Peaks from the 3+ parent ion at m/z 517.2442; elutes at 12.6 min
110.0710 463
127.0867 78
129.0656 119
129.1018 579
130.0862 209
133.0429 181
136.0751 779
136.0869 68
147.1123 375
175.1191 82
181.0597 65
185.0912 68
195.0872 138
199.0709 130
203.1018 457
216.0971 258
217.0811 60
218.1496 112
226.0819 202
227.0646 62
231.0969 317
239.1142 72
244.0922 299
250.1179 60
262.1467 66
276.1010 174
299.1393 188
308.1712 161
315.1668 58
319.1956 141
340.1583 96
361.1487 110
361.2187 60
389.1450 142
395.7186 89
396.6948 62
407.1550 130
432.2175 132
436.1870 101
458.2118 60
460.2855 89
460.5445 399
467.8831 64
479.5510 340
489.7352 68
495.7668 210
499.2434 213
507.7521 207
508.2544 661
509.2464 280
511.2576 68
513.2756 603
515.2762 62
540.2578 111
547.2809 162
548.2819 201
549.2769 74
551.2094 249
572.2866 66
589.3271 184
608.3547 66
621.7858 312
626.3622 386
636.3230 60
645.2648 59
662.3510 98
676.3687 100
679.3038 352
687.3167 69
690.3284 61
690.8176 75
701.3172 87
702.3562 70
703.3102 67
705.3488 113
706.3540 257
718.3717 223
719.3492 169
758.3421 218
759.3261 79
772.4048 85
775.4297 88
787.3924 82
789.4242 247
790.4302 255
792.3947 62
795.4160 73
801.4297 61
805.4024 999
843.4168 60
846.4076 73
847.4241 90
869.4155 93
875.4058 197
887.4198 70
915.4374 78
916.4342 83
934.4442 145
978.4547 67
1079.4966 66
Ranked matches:
- LGHYTDAIKDC(cam)EK: 99%
Elemental formula: C66H104N18O23S; Monoisotopic mass: 1548.7242 Da; Error: -8.7 ppm; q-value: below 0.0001; Protein's organism: Homo sapiens; Neutral mass: 1548.711 Da; Stretches of unproven order: C11-E12
What each peak is: 147.1123 [y1] | 436.1870 [y3] | 551.2094 [y4] | 679.3038 [y5] | 340.1583 [y5^2] | 792.3947 [y6] | 396.6948 [y6^2] | 432.2175 [y7^2] | 978.4547 [y8] | 489.7352 [y8^2] | 1079.4966 [y9] | 540.2578 [y9^2] | 621.7858 [y10^2] | 690.3284 [y11^2] | 460.5445 [y11^3] | 479.5510 [y12^3] | 308.1712 [b3] | 572.2866 [b5] | 687.3167 [b6] | 758.3421 [b7] | 129.1018 [y1-H2O] | 130.0862 [y1-NH3] | 846.4076 [y7-NH3] | 549.2769 [b10-NH3^2] | 110.0710 [imm. H] | 133.0429 [imm. C(cam)] | 136.0751 [imm. Y]

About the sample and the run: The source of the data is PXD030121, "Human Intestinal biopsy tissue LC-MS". This one is from Homo sapiens. The sample: material: colon biopsy tissue; clinical group: severe ulcerative colitis; treatment: none (no infliximab history). Peptides were generated by digestion with trypsin. Acquisition details: instrument Orbitrap Exploris 480, fragmentation HCD.